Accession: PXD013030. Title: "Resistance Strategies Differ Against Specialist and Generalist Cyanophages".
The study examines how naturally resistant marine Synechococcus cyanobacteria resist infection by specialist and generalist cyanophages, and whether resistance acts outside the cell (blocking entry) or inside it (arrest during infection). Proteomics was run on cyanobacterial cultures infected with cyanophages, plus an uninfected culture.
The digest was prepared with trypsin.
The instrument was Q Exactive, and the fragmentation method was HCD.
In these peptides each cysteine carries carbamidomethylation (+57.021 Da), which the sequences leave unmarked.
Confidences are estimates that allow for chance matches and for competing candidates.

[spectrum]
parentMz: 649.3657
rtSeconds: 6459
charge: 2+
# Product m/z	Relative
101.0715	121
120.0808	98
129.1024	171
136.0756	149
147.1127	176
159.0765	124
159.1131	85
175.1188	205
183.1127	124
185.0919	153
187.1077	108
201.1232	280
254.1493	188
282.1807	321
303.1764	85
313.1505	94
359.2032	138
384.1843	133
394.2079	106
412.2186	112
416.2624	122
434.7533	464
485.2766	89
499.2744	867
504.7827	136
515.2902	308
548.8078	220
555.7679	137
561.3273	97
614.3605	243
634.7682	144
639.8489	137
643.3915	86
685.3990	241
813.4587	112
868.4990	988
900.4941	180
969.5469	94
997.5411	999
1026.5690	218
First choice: ASLGTPQQVLQR, probability 0.99
Modified residues: none
Theoretical neutral mass: 1296.7150 Da
Mass error: +1.4 ppm
Matched intensity: 37%
Bonds covered: 8 of 11
Observed mass: 1296.717 Da
Peak labels:
868.4990	y(7)
434.7533	y(7)²⁺
1026.5690	y(9)
175.1188	y(1)
254.1493	b(3)-H2O
504.7827	y(9)-H2O²⁺
384.1843	GTPQ internal
159.0765	b(2)
416.2624	y(3)
101.0715	Q immonium
412.2186	b(5)-H2O
561.3273	y(10)-H2O²⁺
969.5469	y(8)
485.2766	y(8)²⁺
643.3915	y(5)
303.1764	y(2)